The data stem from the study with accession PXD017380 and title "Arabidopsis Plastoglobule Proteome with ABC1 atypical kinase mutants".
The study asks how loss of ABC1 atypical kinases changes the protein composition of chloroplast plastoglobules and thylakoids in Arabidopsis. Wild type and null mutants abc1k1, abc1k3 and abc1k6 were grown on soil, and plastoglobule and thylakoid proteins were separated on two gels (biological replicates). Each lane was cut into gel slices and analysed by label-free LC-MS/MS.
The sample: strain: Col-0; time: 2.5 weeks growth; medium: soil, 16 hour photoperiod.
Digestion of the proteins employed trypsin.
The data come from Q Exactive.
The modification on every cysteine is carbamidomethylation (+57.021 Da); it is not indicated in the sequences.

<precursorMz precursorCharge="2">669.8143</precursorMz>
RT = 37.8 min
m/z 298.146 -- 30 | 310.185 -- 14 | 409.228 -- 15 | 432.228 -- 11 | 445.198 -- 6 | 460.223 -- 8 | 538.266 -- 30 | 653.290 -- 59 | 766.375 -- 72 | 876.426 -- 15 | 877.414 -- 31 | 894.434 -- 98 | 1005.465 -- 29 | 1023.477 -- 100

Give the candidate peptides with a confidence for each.
DSLEQLDEFSR [99%]

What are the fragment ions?
445.198 → b4+
538.266 → y4+
653.290 → y5+
766.375 → y6+
876.426 → y7-H2O+
877.414 → y7-NH3+
894.434 → y7+
1005.465 → y8-H2O+
1023.477 → y8+

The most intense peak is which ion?
At m/z 1023.477: y8+, corresponding to the last 8 residues (EQLDEFSR), charge 1+.

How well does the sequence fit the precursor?
From the calculated m/z, 669.8122, an error of +3.1 ppm follows.

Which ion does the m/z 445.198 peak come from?
At m/z 445.198 the ion is b4+, which denotes the first 4 residues (DSLE), charge 1+.